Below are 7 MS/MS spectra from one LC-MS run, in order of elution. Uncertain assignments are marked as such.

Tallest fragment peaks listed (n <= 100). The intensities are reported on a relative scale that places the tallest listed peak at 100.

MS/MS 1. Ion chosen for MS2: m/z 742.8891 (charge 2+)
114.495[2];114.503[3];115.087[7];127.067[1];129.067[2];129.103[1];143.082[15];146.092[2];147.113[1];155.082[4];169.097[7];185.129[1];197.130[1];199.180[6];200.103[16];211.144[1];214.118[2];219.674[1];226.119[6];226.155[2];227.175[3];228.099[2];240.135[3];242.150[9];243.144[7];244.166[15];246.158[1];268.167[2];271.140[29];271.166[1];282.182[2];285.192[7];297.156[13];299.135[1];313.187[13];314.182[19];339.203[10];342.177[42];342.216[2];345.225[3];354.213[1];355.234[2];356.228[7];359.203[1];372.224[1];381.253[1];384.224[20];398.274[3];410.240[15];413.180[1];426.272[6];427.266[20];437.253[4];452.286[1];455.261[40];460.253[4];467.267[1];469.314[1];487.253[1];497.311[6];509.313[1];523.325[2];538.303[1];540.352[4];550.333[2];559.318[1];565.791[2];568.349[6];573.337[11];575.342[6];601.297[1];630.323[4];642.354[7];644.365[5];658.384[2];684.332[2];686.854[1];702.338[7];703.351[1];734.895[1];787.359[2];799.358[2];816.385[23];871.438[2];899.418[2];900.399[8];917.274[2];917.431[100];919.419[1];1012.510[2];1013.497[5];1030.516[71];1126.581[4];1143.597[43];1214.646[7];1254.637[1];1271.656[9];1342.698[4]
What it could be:
  AAAGALITNTNS(+27.99)QPK [90%]
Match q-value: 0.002
Peak identities: a2 (115.087), internal AG (129.067), y1-H2O (129.103), b2 (143.082), y1 (147.113), internal AL (185.129), internal LI-CO (199.180), internal AAG (200.103), b3 (214.118), internal QP (226.119), y2-H2O (226.155), internal LI (227.175), internal GAL (242.150), a4 (243.144), y2 (244.166), b4 (271.140), internal AGAL (313.187), a5 (314.182), b5 (342.177), y3-H2O (354.213), internal GALI (355.234), y3 (372.224), a6 (427.266), b6-H2O (437.253), b6 (455.261), y4 (487.253), a7 (540.352), b7-H2O (550.333), b7 (568.349), y5 (601.297), y6-H2O (684.332), y6 (702.338), y7-NH3 (799.358), y7 (816.385), y8-H2O (899.418), y8-NH3 (900.399), y8 (917.431), y9-H2O (1012.510), y9-NH3 (1013.497), y9 (1030.516), y10-NH3 (1126.581), y10 (1143.597), y11 (1214.646), y12-NH3 (1254.637), y12 (1271.656), y13 (1342.698)

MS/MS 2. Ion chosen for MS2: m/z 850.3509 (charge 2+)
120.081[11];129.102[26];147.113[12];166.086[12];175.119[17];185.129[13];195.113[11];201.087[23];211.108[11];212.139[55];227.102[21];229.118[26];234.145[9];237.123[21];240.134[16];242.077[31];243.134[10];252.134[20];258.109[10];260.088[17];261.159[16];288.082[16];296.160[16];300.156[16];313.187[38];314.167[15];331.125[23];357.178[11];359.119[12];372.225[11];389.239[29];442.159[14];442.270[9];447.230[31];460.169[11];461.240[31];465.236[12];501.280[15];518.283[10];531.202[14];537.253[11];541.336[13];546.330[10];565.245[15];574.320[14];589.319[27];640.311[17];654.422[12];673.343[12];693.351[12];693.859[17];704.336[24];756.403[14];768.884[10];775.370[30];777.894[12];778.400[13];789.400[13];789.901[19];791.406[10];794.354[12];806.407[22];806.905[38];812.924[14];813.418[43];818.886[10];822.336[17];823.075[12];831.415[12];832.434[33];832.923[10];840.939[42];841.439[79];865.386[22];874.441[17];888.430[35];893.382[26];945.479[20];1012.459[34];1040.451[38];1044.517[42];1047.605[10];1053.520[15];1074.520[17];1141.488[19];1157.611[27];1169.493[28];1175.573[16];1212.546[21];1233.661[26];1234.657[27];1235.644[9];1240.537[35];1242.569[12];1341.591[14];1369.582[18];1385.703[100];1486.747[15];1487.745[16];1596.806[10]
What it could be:
  DSGAEAEFAEQS(+27.99)SESK [45%]
  DSGAEAEFAEQSS(+27.99)ESK [40%]
The doubt is over which residue is modified.
Peak identities for the first candidate: immonium F (120.081), y1-H2O (129.102), y1 (147.113), y2 (234.145), b3-H2O (242.077), b3 (260.088), b4 (331.125), b5-H2O (442.159), b5 (460.169), b6 (531.202), y5 (565.245), y7 (822.336), y8 (893.382), y9 (1040.451), y10 (1169.493), y11 (1240.537), y12 (1369.582)

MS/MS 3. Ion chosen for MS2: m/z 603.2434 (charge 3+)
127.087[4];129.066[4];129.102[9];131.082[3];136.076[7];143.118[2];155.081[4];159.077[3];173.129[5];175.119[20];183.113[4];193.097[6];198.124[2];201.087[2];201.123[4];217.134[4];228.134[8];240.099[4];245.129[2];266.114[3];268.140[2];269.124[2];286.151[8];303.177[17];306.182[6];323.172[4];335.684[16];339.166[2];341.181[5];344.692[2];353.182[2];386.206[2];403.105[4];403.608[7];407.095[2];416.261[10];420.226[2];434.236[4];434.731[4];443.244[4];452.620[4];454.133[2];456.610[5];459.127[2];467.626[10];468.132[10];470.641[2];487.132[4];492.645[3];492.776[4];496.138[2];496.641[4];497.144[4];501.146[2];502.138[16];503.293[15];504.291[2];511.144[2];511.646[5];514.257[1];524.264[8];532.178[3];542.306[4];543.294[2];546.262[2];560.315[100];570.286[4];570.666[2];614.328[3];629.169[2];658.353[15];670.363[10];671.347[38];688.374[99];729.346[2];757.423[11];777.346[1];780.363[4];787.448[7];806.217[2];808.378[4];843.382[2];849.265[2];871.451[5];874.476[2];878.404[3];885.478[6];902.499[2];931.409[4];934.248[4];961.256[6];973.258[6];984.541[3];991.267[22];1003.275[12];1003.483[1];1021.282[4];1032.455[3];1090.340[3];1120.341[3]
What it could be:
  FPSASDM(+15.99)ESVQGSIQR with an iron(III) ion in place of three protons (+52.911 Da) (unlocalised) [90%]
Peak identities: internal SA-CO (131.082), internal SA (159.077), internal SI-CO (173.129), y1 (175.119), internal SI-H2O (183.113), internal SI (201.123), a2 (217.134), internal VQ (228.134), b2 (245.129), y2-NH3 (286.151), y2 (303.177), y6-H2O++ (335.684), y6++ (344.692), internal QGSI (386.206), y3 (416.261), y4 (503.293), y5-H2O (542.306), y5-NH3 (543.294), y5 (560.315), y6-H2O (670.363), y6-NH3 (671.347), y6 (688.374), y7 (787.448), y8 (874.476), b8 (934.248), b9-H2O (1003.275), b9 (1021.282), b10 (1120.341)

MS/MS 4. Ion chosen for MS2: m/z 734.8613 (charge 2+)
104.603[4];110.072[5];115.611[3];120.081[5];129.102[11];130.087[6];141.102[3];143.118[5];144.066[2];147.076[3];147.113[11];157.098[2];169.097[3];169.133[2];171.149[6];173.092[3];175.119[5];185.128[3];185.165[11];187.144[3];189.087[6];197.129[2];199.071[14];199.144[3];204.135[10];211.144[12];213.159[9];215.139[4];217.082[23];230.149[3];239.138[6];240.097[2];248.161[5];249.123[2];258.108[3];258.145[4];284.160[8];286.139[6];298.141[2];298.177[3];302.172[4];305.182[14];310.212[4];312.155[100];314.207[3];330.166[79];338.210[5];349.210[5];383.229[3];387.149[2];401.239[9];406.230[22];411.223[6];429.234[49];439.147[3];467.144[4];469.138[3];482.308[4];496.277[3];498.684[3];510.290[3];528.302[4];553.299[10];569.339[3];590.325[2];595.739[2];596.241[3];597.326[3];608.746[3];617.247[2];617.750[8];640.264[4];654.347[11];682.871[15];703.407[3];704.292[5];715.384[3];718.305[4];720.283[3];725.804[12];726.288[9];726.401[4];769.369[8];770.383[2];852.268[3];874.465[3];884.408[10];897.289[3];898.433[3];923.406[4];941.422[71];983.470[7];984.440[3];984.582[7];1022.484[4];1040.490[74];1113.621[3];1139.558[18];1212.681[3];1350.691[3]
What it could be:
  DTLVVGDD(+57.02)TFTTK [40%]
Peak identities: immonium F (120.081), y1-H2O (129.102), y1-NH3 (130.087), y1 (147.113), internal VG (157.098), internal VV-CO (171.149), internal LV-CO (185.165), internal TL-CO (187.144), a2 (189.087), internal TL-H2O (197.129), b2-H2O (199.071), internal VV (199.144), internal LV (213.159), internal TL (215.139), b2 (217.082), y2-H2O (230.149), y2 (248.161), internal TF (249.123), a3 (302.172), b3-H2O (312.155), internal TLV (314.207), b3 (330.166), y3 (349.210), a4 (401.239), b4-H2O (411.223), b4 (429.234), y4 (496.277), b5-H2O (510.290), b5 (528.302), y5 (597.326), y6 (769.369), y7 (884.408), y8-H2O (923.406), y8 (941.422), y9-H2O (1022.484), y9 (1040.490), y10 (1139.558)

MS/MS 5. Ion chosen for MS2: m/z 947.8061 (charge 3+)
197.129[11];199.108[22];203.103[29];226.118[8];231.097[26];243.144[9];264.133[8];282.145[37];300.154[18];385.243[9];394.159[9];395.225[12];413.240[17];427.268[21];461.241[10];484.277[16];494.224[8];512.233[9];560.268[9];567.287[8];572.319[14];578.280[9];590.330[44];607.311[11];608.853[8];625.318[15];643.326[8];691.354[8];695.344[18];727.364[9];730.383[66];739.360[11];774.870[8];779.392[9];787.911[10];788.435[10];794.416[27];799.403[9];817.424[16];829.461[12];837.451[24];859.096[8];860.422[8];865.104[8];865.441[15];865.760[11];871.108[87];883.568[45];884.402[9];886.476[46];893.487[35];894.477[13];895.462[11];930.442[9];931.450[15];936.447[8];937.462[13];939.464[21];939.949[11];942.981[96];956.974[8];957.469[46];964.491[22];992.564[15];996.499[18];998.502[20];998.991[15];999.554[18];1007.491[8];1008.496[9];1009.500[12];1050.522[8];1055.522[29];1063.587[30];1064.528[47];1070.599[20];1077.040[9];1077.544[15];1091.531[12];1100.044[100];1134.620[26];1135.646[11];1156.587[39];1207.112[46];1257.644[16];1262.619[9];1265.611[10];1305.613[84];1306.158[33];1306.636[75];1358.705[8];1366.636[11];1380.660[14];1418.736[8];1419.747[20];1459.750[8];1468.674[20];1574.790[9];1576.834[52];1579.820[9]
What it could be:
  TEPTTLAS(+27.99)QPNVDTSHAAVVVQQTYR [85%]
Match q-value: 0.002
Peak identities: internal PT (199.108), a2 (203.103), internal QP (226.118), b2 (231.097), a3 (300.154), internal PTTL (413.240), internal PTTLA (484.277), b5-H2O (512.233), y4 (567.287), b6-H2O (625.318), b6 (643.326), y5 (695.344), y13++ (730.383), y14-NH3++ (779.392), y14++ (787.911), y6 (794.416), y15++ (837.451), y24+++ (871.108), y7 (893.487), y17++ (942.981), b9 (957.469), y8 (992.564), y18-NH3++ (998.502), y19-H2O++ (1055.522), y9 (1063.587), y19++ (1064.528), y20-NH3++ (1091.531), y20++ (1100.044), y10 (1134.620), y21++ (1156.587), y22++ (1207.112), y23++ (1257.644), y24++ (1306.158), y12 (1358.705), y13 (1459.750), y14 (1574.790)

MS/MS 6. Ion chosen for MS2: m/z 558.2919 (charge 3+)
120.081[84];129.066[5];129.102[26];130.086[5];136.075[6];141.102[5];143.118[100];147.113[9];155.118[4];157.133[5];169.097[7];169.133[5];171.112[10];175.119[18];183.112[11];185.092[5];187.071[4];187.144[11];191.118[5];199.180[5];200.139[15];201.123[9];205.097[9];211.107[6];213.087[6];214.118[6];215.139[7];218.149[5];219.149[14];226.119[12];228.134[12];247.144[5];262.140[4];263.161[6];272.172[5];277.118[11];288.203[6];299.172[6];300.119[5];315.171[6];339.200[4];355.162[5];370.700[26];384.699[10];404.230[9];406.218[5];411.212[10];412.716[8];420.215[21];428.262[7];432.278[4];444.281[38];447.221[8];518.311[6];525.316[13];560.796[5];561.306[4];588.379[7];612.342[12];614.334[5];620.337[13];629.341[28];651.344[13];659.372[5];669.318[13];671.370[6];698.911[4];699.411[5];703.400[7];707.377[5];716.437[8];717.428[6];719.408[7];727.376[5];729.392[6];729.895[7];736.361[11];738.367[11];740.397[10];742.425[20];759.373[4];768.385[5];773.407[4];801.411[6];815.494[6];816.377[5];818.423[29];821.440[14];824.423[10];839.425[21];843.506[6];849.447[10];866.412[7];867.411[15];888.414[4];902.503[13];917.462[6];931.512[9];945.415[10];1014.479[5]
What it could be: no reliable match

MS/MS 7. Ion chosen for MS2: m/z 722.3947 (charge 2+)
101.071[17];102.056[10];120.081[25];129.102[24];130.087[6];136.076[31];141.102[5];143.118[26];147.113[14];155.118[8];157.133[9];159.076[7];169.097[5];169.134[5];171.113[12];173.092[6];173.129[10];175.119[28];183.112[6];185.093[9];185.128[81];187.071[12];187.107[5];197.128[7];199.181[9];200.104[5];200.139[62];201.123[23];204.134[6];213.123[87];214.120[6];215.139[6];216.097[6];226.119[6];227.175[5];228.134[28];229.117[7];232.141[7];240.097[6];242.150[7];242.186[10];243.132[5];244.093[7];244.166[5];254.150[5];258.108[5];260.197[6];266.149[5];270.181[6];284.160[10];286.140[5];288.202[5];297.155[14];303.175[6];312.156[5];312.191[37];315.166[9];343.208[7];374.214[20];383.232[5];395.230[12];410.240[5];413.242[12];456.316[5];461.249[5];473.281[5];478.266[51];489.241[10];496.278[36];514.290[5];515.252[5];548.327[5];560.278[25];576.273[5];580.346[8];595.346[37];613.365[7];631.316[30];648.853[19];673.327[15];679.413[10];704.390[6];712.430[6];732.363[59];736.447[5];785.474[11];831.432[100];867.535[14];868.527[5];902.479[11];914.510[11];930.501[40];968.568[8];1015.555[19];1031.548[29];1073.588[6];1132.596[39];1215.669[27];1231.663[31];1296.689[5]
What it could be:
  (+26.02)-SVVTTVVTAADAAGR [85%]
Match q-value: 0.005
Peak identities: internal AD-CO (159.076), internal TA (173.092), internal VT-CO (173.129), y1 (175.119), internal VT-H2O (183.112), a2 (185.128), internal AD (187.071), internal AAG (200.104), internal VT (201.123), b2 (213.123), y2 (232.141), internal AAD (258.108), y3 (303.175), b3 (312.191), y4 (374.214), b4-H2O (395.230), b4 (413.242), y5 (489.241), b5-H2O (496.278), b5 (514.290), y6 (560.278), b6-H2O (595.346), y7 (631.316), b7 (712.430), y8 (732.363), y9 (831.432), y10 (930.501), y11 (1031.548), y12 (1132.596), y13 (1231.663)

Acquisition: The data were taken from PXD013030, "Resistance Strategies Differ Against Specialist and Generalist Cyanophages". The sample was digested using trypsin. These are HCD spectra acquired on Q Exactive.